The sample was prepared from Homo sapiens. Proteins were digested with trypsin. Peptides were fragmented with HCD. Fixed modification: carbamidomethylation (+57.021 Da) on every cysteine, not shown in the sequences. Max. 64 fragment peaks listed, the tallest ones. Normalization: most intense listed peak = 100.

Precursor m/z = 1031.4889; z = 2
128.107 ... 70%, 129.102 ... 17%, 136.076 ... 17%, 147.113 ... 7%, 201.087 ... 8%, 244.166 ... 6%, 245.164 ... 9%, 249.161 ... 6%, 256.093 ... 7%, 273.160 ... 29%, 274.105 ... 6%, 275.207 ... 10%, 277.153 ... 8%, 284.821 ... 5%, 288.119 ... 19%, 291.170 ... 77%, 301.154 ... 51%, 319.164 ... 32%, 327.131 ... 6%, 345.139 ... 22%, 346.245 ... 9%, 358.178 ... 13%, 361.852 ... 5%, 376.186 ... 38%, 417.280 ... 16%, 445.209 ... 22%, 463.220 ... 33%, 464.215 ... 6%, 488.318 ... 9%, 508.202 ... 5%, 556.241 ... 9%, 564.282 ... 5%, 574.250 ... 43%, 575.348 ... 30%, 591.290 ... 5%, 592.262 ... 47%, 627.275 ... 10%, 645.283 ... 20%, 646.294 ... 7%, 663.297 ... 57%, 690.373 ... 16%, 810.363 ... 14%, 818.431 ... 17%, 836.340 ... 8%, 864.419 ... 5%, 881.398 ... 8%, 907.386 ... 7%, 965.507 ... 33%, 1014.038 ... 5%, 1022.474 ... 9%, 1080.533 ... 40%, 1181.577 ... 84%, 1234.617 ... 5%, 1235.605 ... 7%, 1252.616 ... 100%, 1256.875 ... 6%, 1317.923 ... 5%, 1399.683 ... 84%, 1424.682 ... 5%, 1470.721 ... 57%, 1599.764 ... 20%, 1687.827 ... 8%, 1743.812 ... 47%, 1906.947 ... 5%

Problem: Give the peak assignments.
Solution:
- 147.113: y1 +K
- 275.207: y2 +K
- 346.245: y3 +A
- 417.280: y4 +A
- 488.318: y5 +A
- 575.348: y6 +S
- 690.373: y7 +D
- 818.431: y8 +Q
- 965.507: y9 +F
- 1080.533: y10 +D
- 1181.577: y11 +T
- 591.290: y11++
- 1252.616: y12 +A
- 1399.683: y13 +F
- 1470.721: y14 +A
- 1599.764: y15 +E
- 1743.812: y17 +GS
- 319.164: b2 +[Acetyl]-LY
- 376.186: b3 +G
- 463.220: b4 +S
- 592.262: b5 +E
- 663.297: b6 +A
- 810.363: b7 +F
- 881.398: b8 +A
- 129.102: y1-H2O
- 1234.617: y12-H2O
- 1235.605: y12-NH3
- 301.154: b2-H2O
- 358.178: b3-H2O
- 445.209: b4-H2O
- 574.250: b5-H2O
- 645.283: b6-H2O
- 128.107: a1
- 291.170: a2
- 1022.474: p-H2O++
- 201.087: internal EA
- 256.093: internal GSE-H2O
- 274.105: internal GSE
- 288.119: internal SEA
- 345.139: internal GSEA
- 136.076: imm(Y)

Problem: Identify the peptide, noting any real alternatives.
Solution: [Acetyl]-LYGSEAFATDFQDSAAAKK [99%]

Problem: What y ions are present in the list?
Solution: y1, y2, y3, y4, y5, y6, y7, y8, y9, y10, y11, y12, y13, y14, y15 and y17.

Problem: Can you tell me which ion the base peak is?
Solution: The ion y12 accounts for m/z 1252.616: the last 12 residues (ATDFQDSAAAKK), charge 1+.

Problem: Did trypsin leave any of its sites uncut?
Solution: 1 missed, following K18.